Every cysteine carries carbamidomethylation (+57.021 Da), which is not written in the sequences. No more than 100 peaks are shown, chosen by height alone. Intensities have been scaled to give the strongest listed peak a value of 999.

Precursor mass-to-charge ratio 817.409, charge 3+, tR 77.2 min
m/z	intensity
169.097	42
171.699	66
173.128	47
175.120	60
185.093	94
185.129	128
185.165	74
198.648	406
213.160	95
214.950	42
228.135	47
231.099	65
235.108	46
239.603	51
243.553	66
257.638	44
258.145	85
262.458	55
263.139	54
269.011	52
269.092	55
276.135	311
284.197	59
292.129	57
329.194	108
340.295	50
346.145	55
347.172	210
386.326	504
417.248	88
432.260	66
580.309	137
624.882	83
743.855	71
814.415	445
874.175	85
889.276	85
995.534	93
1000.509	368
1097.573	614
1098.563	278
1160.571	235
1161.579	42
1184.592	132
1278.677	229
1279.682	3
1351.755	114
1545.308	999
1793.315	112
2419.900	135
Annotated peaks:
- y4, 417.248
- y5, 580.309
- y7, 814.415
- y9, 1000.509
- y10, 1097.573
- y11, 1184.592
- b3, 276.135
- b4, 347.172
- y2-NH3, 258.145
- int. MDV, 346.145
Potential peptides:
* AGFAIMDVYQGLSPSVSFYAAQK (confidence 90%)
Mods: none
Theoretical neutral mass: 2449.1988 Da
Share of listed intensity explained: 33%
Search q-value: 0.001
Protein: Phosphoesterase (FUT82_03695, A0A0B7H294)
Location: 185-207
Observed mass: 2449.205 Da

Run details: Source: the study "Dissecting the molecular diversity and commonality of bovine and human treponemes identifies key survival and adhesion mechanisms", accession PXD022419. Sample conditions: organism: Treponema phagedenis; material: cell pellet. Protein cleavage by trypsin. The spectra were recorded on Q Exactive.